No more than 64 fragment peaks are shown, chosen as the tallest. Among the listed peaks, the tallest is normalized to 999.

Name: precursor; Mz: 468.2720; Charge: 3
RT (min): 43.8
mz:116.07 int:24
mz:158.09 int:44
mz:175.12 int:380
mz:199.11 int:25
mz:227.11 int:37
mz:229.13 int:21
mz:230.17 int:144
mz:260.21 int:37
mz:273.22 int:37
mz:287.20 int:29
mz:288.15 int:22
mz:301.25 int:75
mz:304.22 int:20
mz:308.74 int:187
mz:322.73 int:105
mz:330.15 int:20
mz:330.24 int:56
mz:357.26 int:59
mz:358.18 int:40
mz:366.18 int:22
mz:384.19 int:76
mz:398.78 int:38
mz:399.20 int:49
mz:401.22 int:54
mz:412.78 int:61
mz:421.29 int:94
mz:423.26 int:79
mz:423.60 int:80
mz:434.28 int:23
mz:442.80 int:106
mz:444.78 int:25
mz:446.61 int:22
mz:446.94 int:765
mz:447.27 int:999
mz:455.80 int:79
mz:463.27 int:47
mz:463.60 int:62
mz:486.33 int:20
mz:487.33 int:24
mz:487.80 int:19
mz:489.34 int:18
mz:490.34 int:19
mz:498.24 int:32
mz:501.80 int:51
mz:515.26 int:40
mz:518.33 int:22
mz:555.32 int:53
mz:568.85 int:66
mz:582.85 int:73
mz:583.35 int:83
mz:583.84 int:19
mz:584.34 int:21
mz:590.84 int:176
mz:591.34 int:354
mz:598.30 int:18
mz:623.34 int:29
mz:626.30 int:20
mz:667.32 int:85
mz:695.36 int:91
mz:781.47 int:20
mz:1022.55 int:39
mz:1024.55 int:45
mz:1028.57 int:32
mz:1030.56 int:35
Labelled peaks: 175.12: y1 | 401.22: y3 | 515.26: y4 | 287.20: b1 | 322.73: b2 2+ | 444.78: b4 2+ | 501.80: b5 2+ | 158.09: y1-NH3 | 384.19: y3-NH3 | 498.24: y4-NH3 | 598.30: y5-CH4SO | 695.36: y6-CH4SO | 446.94: p-CH4SO 3+ | 230.17: intact tag | 447.27: p-CH4SO 3+ isotope
Possible sequences:
1) [+229.1629]-GK[+229.1629]PM[+15.9949]NPER (99%)
Modifications: a TMT 6/10/11-plex tag on the N-terminus, a TMT 6/10/11-plex tag on K2 and oxidation on M4
Precursor mass error: +9.8 ppm
Intensity explained: 51%
Bond coverage: 5 of 7
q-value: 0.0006
Protein's organism: Desulfitobacterium hafniense
Neutral mass: 1401.794 Da
Order taken from the database: P3-M4, P6-E7

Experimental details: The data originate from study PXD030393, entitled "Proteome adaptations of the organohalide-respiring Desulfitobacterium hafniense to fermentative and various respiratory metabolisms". Species sampled: Desulfitobacterium hafniense DCB-2. The sample: strain: DCB-2; material: cells; extract: OFF-Gel peptide fraction; fraction: 12. Proteins were proteolysed with trypsin. Spectra were acquired by HCD fragmentation; the instrument was Orbitrap Fusion Lumos.